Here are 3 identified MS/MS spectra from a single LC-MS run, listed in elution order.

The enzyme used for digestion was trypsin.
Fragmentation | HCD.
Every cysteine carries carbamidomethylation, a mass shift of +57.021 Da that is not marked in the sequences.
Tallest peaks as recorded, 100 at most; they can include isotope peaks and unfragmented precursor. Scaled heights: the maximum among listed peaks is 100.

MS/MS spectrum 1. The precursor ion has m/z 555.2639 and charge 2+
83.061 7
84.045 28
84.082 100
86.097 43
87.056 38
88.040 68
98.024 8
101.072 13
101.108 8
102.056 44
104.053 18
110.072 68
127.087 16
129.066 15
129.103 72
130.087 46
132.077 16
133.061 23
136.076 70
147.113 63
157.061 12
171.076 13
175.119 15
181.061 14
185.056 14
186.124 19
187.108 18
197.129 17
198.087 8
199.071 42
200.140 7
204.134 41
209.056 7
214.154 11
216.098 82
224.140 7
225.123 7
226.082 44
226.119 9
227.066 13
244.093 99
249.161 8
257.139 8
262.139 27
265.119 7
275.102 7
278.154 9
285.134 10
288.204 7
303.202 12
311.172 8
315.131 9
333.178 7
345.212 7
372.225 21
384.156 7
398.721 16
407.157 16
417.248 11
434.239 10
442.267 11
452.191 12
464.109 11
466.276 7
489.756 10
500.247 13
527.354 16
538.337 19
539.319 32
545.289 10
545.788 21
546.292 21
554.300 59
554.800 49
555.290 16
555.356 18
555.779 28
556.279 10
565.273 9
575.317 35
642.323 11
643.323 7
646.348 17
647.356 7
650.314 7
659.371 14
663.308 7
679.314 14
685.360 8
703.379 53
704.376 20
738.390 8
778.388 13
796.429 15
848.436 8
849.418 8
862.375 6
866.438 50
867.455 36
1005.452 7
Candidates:
- NEYGAGTNVGK [99%]
Molecular formula: C46H72N14O18
Intensity explained: 47%
Bonds covered: 8 of 10
Observed mass: 1108.513 Da
Assigned peaks: 147.113 = y1, 204.134 = y2, 303.202 = y3, 417.248 = y4, 575.317 = y6, 646.348 = y7, 703.379 = y8, 866.438 = y9, 244.093 = b2, 407.157 = b3, 129.103 = y1-H2O, 130.087 = y1-NH3, 186.124 = y2-H2O, 187.108 = y2-NH3, 685.360 = y8-H2O, 848.436 = y9-H2O, 849.418 = y9-NH3, 226.082 = b2-H2O, 227.066 = b2-NH3, 87.056 = a1, 216.098 = a2, 84.045 = immonium E-H2O, 84.082 = immonium K-NH3, 101.108 = immonium K, 102.056 = immonium E, 136.076 = immonium Y, 647.356 = y7 isotope, 704.376 = y8 isotope

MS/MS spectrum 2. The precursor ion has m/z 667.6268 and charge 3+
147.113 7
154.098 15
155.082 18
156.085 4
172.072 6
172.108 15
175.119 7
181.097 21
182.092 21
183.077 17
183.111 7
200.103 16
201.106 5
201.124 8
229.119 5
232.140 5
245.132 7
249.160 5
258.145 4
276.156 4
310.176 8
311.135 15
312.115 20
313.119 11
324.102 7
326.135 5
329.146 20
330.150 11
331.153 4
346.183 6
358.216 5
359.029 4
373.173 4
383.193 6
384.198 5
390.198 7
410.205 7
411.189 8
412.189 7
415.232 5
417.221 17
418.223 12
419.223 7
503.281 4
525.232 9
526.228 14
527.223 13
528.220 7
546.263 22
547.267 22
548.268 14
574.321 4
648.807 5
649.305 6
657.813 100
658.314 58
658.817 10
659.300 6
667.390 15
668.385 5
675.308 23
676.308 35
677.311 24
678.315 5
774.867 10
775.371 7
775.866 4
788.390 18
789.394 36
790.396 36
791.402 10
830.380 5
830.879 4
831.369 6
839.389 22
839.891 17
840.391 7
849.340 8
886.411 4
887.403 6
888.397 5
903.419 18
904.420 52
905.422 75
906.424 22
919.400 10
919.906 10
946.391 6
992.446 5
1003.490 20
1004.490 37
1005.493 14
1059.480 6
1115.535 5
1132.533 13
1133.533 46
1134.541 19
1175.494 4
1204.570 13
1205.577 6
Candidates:
- YCECNRPGMSTAALNEK [99%]
Molecular formula: C80H129N25O29S3
Intensity explained: 13%
Bonds covered: 9 of 16
Observed mass: 1999.859 Da
Assigned peaks: 147.113 = y1, 276.156 = y2, 390.198 = y3, 503.281 = y4, 574.321 = y5, 417.221 = y8 2+, 774.867 = y14 2+, 839.389 = y15 2+, 919.400 = y16 2+, 324.102 = b2, 258.145 = y2-H2O, 373.173 = y3-NH3, 1003.490 = y10-H2O, 830.380 = y15-H2O 2+, 775.371 = y14 2+ isotope, 775.866 = y14 2+ 2nd isotope, 830.879 = y15-H2O 2+ isotope, 839.891 = y15 2+ isotope, 840.391 = y15 2+ 2nd isotope, 919.906 = y16 2+ isotope

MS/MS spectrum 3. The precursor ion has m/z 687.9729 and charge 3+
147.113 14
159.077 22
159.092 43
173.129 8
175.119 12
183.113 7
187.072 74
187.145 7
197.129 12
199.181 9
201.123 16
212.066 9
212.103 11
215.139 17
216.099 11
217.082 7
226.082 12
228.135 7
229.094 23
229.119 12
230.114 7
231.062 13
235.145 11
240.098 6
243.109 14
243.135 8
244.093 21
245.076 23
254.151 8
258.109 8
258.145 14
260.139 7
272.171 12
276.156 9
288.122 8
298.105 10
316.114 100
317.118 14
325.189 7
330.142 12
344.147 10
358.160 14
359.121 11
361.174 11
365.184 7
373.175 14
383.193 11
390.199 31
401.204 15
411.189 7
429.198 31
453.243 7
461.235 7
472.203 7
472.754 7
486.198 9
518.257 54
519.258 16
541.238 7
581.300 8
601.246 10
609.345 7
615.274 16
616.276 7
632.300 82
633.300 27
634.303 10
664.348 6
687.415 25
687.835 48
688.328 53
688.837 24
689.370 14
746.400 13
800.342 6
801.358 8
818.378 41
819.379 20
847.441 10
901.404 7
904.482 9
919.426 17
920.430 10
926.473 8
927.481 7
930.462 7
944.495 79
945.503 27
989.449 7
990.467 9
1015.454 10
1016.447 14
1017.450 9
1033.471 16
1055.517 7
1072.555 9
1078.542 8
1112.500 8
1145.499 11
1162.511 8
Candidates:
- ADEILDDQENTWNGANEK [99%]
Molecular formula: C85H128N24O36
Intensity explained: 60%
Bonds covered: 13 of 17
Observed mass: 2060.897 Da
Assigned peaks: 147.113 = y1, 276.156 = y2, 390.199 = y3, 461.235 = y4, 518.257 = y5, 632.300 = y6, 818.378 = y7, 919.426 = y8, 1033.471 = y9, 1162.511 = y10, 187.072 = b2, 316.114 = b3, 429.198 = b4, 258.145 = y2-H2O, 373.175 = y3-NH3, 615.274 = y6-NH3, 801.358 = y7-NH3, 1015.454 = y9-H2O, 1016.447 = y9-NH3, 298.105 = b3-H2O, 411.189 = b4-H2O, 159.077 = a2, 288.122 = a3, 401.204 = a4, 201.123 = internal-LD-CO, 215.139 = internal-EI-CO, 216.099 = internal-NT, 217.082 = internal-DE-CO, 229.119 = internal-LD, 230.114 = internal-QE-CO, 231.062 = internal-DD, 240.098 = internal-QE-H2O, 243.109 = internal-NGA, 243.135 = internal-EI, 244.093 = internal-DQ, 245.076 = internal-DE, 258.109 = internal-QE, 344.147 = internal-LDD, 358.160 = internal-DEI, 359.121 = internal-DDQ, 472.203 = internal-LDDQ, 159.092 = immonium W, 317.118 = b3 isotope, 519.258 = y5 isotope, 616.276 = y6-NH3 isotope, 633.300 = y6 isotope, 634.303 = y6 2nd isotope, 819.379 = y7 isotope, 920.430 = y8 isotope, 1017.450 = y9-NH3 isotope